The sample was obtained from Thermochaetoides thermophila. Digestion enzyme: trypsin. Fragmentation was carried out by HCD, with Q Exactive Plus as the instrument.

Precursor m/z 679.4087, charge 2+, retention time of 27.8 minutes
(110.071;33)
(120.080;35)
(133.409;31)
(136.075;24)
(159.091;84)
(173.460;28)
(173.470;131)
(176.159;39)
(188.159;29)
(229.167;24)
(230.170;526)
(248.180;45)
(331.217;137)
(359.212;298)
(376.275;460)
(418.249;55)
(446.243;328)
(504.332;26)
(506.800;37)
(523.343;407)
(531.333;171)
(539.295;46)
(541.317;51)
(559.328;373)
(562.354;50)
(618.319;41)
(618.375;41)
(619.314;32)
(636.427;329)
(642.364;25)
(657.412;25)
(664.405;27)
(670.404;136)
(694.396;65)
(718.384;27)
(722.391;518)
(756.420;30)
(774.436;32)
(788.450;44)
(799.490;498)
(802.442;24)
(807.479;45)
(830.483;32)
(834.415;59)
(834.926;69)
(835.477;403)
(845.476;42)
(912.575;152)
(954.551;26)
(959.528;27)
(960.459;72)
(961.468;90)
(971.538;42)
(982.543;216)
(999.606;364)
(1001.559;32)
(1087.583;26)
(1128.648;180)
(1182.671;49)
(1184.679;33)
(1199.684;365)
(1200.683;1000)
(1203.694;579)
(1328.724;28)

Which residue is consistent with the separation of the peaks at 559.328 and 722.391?
Here the gap is 163.063, a match for tyrosine (Y) with its residue mass of 163.063.

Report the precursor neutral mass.
1356.803 Da, which is the difference m/z − 1.00728 multiplied by 2.

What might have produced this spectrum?
(tmt)-ESIYLFK(tmt) 0.99

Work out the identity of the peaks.
* 376.275 = y1
* 523.343 = y2
* 636.427 = y3
* 799.490 = y4
* 912.575 = y5
* 999.606 = y6
* 359.212 = b1
* 446.243 = b2
* 559.328 = b3
* 722.391 = b4
* 835.477 = b5
* 982.543 = b6
* 541.317 = b3-H2O
* 331.217 = a1
* 418.249 = a2
* 531.333 = a3
* 694.396 = a4
* 807.479 = a5
* 954.551 = a6
* 670.404 = precursor-H2O++
* 120.080 = immonium F
* 136.075 = immonium Y
* 230.170 = whole tag

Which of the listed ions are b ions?
b1, b2, b3, b4, b5 and b6.